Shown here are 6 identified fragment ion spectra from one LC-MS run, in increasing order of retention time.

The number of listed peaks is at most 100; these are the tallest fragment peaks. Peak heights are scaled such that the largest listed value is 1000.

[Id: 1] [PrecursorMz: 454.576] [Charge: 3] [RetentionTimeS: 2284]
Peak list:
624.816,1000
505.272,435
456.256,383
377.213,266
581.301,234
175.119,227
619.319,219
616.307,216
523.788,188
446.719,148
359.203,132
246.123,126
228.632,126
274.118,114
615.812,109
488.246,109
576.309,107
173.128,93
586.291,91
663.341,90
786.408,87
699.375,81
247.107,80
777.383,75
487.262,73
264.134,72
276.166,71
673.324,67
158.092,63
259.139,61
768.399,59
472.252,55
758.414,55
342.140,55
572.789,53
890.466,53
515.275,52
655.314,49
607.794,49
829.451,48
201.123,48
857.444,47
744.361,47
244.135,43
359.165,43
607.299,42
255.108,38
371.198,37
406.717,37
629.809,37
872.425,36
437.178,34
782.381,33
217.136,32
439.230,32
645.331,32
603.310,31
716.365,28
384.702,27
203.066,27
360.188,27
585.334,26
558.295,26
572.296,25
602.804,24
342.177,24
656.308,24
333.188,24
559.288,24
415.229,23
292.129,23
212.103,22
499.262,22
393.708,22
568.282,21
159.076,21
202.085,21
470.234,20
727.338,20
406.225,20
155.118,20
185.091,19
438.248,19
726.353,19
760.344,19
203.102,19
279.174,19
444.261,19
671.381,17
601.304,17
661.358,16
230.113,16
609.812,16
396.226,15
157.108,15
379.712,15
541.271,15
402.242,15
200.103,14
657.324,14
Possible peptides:
1) LSDRLNSAQTTR (confidence 0.99)
Formula: C54H96N20O21
Fragment assignments:
| m/z | ion |
|---|---|
| 157.108 | y1-H2O |
| 158.092 | y1-NH3 |
| 159.076 | internal-SA |
| 173.128 | a2 |
| 175.119 | y1 |
| 185.091 | internal-TT-H2O |
| 200.103 | internal-AQ |
| 201.123 | b2 |
| 203.066 | internal-SD |
| 203.102 | internal-TT |
| 212.103 | internal-QT-H2O |
| 230.113 | internal-QT |
| 244.135 | y4-H2O++ |
| 259.139 | y2-NH3 |
| 276.166 | y2 |
| 359.165 | internal-SDR |
| 359.203 | y3-H2O |
| 360.188 | y3-NH3 |
| 377.213 | y3 |
| 384.702 | b7-H2O++ |
| 393.708 | b7++ |
| 472.252 | b4 |
| 487.262 | y4-H2O |
| 488.246 | y4-NH3 |
| 499.262 | internal-DRLN |
| 505.272 | y4 |
| 515.275 | y9-NH3++ |
| 523.788 | y9++ |
| 558.295 | y5-H2O |
| 559.288 | y5-NH3 |
| 572.296 | y10-H2O++ |
| 572.789 | y10-NH3++ |
| 576.309 | y5 |
| 581.301 | y10++ |
| 585.334 | b5 |
| 615.812 | y11-H2O++ |
| 616.307 | y11-NH3++ |
| 624.816 | y11++ |
| 645.331 | y6-H2O |
| 663.341 | y6 |
| 671.381 | a6 |
| 699.375 | b6 |
| 758.414 | a7 |
| 768.399 | b7-H2O |
| 777.383 | y7 |
| 786.408 | b7 |
| 829.451 | a8 |
| 857.444 | b8 |
| 890.466 | y8 |

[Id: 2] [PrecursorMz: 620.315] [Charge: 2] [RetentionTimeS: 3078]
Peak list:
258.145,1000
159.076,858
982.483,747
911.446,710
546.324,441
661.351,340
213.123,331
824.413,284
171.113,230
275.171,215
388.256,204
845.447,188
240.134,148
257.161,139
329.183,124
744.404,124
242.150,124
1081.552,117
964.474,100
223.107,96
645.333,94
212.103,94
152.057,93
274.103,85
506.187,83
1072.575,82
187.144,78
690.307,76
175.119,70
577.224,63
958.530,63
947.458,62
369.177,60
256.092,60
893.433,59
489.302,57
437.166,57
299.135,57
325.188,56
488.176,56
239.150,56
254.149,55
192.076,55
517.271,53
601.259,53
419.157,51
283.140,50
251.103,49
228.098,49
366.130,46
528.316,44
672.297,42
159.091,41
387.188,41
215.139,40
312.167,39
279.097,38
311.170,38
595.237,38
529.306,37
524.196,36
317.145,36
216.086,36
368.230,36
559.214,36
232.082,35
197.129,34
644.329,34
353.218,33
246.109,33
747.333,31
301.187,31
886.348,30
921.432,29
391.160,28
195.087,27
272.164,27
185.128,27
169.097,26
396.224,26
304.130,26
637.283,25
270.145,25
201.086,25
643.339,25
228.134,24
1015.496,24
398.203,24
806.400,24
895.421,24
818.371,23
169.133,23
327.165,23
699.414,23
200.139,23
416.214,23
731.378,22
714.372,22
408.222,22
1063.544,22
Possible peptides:
1) SAVASYDGTLQK (confidence 0.99)
Formula: C53H86N14O20
Fragment assignments:
| m/z | ion |
|---|---|
| 159.076 | b2 |
| 171.113 | internal-AV |
| 187.144 | internal-TL-CO |
| 197.129 | internal-TL-H2O |
| 215.139 | internal-TL |
| 223.107 | internal-SY-CO |
| 240.134 | b3-H2O |
| 242.150 | internal-LQ |
| 251.103 | internal-SY |
| 256.092 | internal-DGT-H2O |
| 257.161 | y2-H2O |
| 258.145 | b3 |
| 274.103 | internal-DGT |
| 275.171 | y2 |
| 279.097 | internal-YD |
| 301.187 | a4 |
| 311.170 | b4-H2O |
| 329.183 | b4 |
| 366.130 | internal-SYD |
| 387.188 | internal-DGTL |
| 388.256 | y3 |
| 398.203 | b5-H2O |
| 416.214 | b5 |
| 437.166 | internal-ASYD |
| 489.302 | y4 |
| 528.316 | y5-H2O |
| 546.324 | y5 |
| 643.339 | y6-H2O |
| 644.329 | y6-NH3 |
| 661.351 | y6 |
| 806.400 | y7-H2O |
| 824.413 | y7 |
| 893.433 | y8-H2O |
| 911.446 | y8 |
| 964.474 | y9-H2O |
| 982.483 | y9 |
| 1063.544 | y10-H2O |
| 1081.552 | y10 |
Likely also present: APNLTVQSTPGR/2 at m/z 620.84, with b2 169.097, y1 175.119, b3 283.140, b4 396.224, y5 517.271, y6 645.333, y7 744.404, y8 845.447, y9 958.530, y10 1072.575

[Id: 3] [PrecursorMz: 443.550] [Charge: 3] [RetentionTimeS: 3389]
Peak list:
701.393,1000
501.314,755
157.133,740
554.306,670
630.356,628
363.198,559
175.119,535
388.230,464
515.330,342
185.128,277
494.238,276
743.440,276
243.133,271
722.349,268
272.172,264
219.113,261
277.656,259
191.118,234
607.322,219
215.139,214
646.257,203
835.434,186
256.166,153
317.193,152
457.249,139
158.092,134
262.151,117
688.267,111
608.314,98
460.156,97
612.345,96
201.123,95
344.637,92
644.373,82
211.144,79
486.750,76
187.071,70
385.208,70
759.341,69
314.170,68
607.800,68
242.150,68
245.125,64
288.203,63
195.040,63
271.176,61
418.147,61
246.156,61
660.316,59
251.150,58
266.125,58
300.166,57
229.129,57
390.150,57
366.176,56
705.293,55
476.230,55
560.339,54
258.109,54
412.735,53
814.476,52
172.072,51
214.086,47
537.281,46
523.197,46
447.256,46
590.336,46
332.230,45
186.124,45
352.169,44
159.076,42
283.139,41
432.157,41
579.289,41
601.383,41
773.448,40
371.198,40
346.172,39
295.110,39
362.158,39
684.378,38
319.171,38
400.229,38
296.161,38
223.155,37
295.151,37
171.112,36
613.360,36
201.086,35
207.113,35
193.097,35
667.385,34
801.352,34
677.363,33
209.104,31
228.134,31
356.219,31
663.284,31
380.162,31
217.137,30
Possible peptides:
1) NGGGAHLDLMTSR (confidence 0.99)
Formula: C53H89N19O19S
Fragment assignments:
| m/z | ion |
|---|---|
| 158.092 | y1-NH3 |
| 172.072 | b2 |
| 175.119 | y1 |
| 245.125 | y2-NH3 |
| 262.151 | y2 |
| 266.125 | internal-GAH |
| 346.172 | y3-NH3 |
| 363.198 | y3 |
| 366.176 | internal-HLD |
| 476.230 | y4-H2O |
| 486.750 | y8++ |
| 494.238 | y4 |
| 579.289 | y11++ |
| 607.322 | y5 |
| 607.800 | y12++ |
| 705.293 | b8-NH3 |
| 722.349 | y6 |
| 835.434 | y7 |

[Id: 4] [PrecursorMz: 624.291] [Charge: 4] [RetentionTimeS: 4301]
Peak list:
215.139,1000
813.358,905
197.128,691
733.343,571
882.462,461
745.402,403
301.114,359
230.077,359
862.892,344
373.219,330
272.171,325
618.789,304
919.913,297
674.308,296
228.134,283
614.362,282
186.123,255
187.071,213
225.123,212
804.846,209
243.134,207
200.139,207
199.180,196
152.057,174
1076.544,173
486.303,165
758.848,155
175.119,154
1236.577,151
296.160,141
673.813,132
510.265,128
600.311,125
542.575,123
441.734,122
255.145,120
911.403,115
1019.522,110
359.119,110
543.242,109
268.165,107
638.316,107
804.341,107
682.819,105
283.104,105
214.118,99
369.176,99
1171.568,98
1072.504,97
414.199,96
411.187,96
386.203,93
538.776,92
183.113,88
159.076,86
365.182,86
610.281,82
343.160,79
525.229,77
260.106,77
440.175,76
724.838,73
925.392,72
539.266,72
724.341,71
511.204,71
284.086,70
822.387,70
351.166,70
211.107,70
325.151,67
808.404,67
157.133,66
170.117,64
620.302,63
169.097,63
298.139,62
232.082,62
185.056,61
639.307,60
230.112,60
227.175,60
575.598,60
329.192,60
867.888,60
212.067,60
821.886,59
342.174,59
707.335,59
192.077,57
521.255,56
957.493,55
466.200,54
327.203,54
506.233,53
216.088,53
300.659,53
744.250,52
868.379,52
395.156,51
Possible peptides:
1) ELADNLNVC(+57.02)TQC(+57.02)GHHMQITPR (confidence 0.99)
Formula: C101H164N34O34S3
Fragment assignments:
| m/z | ion |
|---|---|
| 159.076 | internal-AD-CO |
| 175.119 | y1 |
| 186.123 | internal-NV-CO |
| 187.071 | internal-AD |
| 200.139 | internal-NL-CO |
| 214.118 | internal-NV |
| 215.139 | a2 |
| 225.123 | b2-H2O |
| 228.134 | internal-NL |
| 230.077 | internal-DN |
| 230.112 | internal-TQ |
| 243.134 | b2 |
| 255.145 | y2-NH3 |
| 260.106 | internal-VC(+57.02) |
| 272.171 | y2 |
| 296.160 | b3-H2O |
| 301.114 | internal-ADN |
| 327.203 | internal-LNV |
| 343.160 | internal-DNL |
| 373.219 | y3 |
| 411.187 | b4-H2O |
| 414.199 | internal-LADN |
| 441.734 | y7++ |
| 486.303 | y4 |
| 510.265 | y8++ |
| 525.229 | b5-H2O |
| 538.776 | y9++ |
| 542.575 | y13+++ |
| 543.242 | b5 |
| 575.598 | y14+++ |
| 610.281 | y10-NH3++ |
| 614.362 | y5 |
| 618.789 | y10++ |
| 638.316 | b6-H2O |
| 673.813 | y11-H2O++ |
| 674.308 | y11-NH3++ |
| 682.819 | y11++ |
| 724.341 | y12-H2O++ |
| 724.838 | y12-H2O++ iso1 |
| 733.343 | y12++ |
| 745.402 | y6 |
| 804.846 | y13-NH3++ |
| 813.358 | y13++ |
| 862.892 | y14++ |
| 882.462 | y7 |
| 911.403 | y15-NH3++ |
| 919.913 | y15++ |
| 1019.522 | y8 |
| 1076.544 | y9 |
| 1236.577 | y10 |

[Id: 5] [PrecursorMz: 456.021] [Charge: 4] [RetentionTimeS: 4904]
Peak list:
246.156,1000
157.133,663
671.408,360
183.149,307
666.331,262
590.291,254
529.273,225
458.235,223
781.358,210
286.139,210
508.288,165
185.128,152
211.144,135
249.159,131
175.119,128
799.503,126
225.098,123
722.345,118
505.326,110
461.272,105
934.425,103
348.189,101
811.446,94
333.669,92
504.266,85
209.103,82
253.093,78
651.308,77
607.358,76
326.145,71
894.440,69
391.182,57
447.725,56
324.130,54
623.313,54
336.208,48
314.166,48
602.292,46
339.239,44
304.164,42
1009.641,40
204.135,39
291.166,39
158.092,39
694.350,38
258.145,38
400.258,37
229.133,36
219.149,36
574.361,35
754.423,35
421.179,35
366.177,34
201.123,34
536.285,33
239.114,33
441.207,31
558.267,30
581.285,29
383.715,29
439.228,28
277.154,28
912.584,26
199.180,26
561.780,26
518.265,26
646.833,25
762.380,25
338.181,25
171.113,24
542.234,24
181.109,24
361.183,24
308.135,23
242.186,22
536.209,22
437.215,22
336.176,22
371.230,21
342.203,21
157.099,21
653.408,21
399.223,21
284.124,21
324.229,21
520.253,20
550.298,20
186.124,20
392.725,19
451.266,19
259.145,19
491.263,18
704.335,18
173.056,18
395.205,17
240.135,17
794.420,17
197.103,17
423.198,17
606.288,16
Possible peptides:
1) YLSHTPIPIKPLLGSGK (confidence 0.99)
Formula: C86H141N21O22
Fragment assignments:
| m/z | ion |
|---|---|
| 186.124 | y2-H2O |
| 204.135 | y2 |
| 249.159 | a2 |
| 259.145 | b2-H2O |
| 277.154 | b2 |
| 291.166 | y3 |
| 336.208 | y7++ |
| 348.189 | y4 |
| 400.258 | y8++ |
| 461.272 | y5 |
| 505.326 | y10++ |
| 574.361 | y6 |
| 602.292 | b5 |
| 671.408 | y7 |
| 794.420 | b7-H2O |
| 799.503 | y8 |
| 912.584 | y9 |
| 1009.641 | y10 |
Likely also present: ALGDLLDHAPDAR/3 at m/z 455.24, with y1 175.119, b2 185.128, y2 246.156, y3 361.183, y4 458.235, y5 529.273, y6 666.331, y7 781.358, y8 894.440

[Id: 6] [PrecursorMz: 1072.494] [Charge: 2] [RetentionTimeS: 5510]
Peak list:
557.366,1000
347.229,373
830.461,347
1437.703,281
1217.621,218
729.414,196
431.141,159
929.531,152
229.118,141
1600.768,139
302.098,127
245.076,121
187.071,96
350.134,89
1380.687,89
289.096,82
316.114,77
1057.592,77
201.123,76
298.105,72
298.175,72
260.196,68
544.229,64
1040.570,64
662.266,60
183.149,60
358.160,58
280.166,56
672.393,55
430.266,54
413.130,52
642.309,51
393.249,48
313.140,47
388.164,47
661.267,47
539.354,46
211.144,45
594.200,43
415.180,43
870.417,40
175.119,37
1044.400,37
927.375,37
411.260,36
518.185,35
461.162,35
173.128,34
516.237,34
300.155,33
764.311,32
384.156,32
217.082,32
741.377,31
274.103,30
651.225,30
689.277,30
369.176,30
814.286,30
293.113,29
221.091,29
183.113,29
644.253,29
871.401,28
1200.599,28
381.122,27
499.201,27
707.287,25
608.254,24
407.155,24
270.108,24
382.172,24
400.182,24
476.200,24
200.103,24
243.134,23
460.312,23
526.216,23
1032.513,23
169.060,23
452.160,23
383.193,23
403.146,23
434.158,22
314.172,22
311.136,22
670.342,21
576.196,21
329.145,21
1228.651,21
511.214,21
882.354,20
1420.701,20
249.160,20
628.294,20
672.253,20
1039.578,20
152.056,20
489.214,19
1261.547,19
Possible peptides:
1) IDEGEYGYC(+57.02)QVTGDPISLK (confidence 0.99)
Formula: C93H142N22O34S
Fragment assignments:
| m/z | ion |
|---|---|
| 169.060 | internal-EG-H2O |
| 183.149 | internal-PI-CO |
| 187.071 | internal-EG |
| 201.123 | a2 |
| 211.144 | internal-PI |
| 217.082 | internal-DE-CO |
| 221.091 | internal-YG |
| 229.118 | b2 |
| 245.076 | internal-DE |
| 260.196 | y2 |
| 270.108 | internal-GDP |
| 274.103 | internal-TGD |
| 280.166 | internal-PIS-H2O |
| 289.096 | internal-C(+57.02)Q |
| 293.113 | internal-EY |
| 298.105 | internal-EGE-H2O |
| 298.175 | internal-PIS |
| 302.098 | internal-DEG |
| 316.114 | internal-EGE |
| 347.229 | y3 |
| 350.134 | internal-GEY |
| 358.160 | b3 |
| 381.122 | internal-GYC(+57.02) |
| 383.193 | internal-GDPI |
| 384.156 | internal-YGY |
| 388.164 | internal-C(+57.02)QV |
| 407.155 | internal-GEYG |
| 411.260 | internal-PISL |
| 415.180 | b4 |
| 431.141 | internal-DEGE |
| 452.160 | internal-YC(+57.02)Q |
| 460.312 | y4 |
| 489.214 | internal-C(+57.02)QVT |
| 526.216 | b5-H2O |
| 539.354 | y5-H2O |
| 544.229 | b5 |
| 557.366 | y5 |
| 672.393 | y6 |
| 689.277 | b6-H2O |
| 707.287 | b6 |
| 729.414 | y7 |
| 764.311 | b7 |
| 830.461 | y8 |
| 927.375 | b8 |
| 929.531 | y9 |
| 1039.578 | y10-H2O |
| 1040.570 | y10-NH3 |
| 1057.592 | y10 |
| 1200.599 | y11-NH3 |
| 1217.621 | y11 |
| 1380.687 | y12 |
| 1437.703 | y13 |
| 1600.768 | y14 |

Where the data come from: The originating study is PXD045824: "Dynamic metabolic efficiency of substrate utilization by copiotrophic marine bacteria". Organisms in this study: Alteromonas macleodii and Ruegeria pomeroyi DSS-3. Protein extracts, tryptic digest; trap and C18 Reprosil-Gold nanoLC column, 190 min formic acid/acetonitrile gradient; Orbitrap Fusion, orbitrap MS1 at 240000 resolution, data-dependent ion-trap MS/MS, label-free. Recorded for this sample: strain: DSS-3; material: cells; medium: glucose + acetate. Proteolytic enzyme: trypsin. Recorded on Orbitrap Fusion.